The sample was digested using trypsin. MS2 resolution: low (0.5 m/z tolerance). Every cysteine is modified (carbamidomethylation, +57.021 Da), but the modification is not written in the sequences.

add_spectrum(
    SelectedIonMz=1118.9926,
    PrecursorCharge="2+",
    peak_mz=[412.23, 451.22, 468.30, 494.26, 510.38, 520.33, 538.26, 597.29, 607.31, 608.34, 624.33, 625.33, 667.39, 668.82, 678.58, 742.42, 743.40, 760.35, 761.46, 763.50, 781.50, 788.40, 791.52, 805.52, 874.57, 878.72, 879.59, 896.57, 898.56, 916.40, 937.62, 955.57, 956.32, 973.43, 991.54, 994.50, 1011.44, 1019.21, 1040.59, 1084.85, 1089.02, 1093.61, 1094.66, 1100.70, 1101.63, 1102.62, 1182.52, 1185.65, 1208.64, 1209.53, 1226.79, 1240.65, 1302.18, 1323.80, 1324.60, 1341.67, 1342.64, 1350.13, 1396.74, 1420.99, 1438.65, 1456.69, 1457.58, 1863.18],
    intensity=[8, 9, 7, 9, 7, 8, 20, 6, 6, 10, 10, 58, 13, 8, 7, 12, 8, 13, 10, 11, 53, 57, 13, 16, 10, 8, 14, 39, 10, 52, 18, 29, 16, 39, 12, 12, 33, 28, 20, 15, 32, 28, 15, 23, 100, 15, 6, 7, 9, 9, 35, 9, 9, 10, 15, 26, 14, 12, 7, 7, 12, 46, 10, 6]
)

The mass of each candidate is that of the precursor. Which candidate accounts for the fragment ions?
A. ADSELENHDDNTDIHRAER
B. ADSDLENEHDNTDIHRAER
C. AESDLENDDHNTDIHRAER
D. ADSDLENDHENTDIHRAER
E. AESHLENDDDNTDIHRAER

AESHLENDDDNTDIHRAER, candidate E. b and y ions matched to peaks: 9 for A, 10 for B, 10 for C, 7 for D and 12 for E.

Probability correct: 0.99
What each peak is: 781.50 y(6)+ or b(7)+, 1456.69 y(12)+, 896.57 y(7)+, 1226.79 y(10)+, 1011.44 b(9)+, 1093.61 y(9)-H2O+, 1019.21 y(17)++, 1341.67 y(11)+ or b(12)+, 538.26 b(5)+, 1094.66 y(9)-H2O+ 13C, 1324.60 b(12)-NH3+ or y(11)-NH3+, 879.59 y(7)-NH3+ or b(8)-NH3+, 667.39 b(6)+, 994.50 b(9)-NH3+, 1438.65 b(13)-H2O+ or y(12)-H2O+, 763.50 b(7)-H2O+ or y(6)-H2O+, 1457.58 y(12)+ 13C, 1208.64 y(10)-H2O+, 1209.53 y(10)-H2O+ 13C, 1240.65 b(11)+, 520.33 b(5)-H2O+, 510.38 a(5)+, 1863.18 b(16)+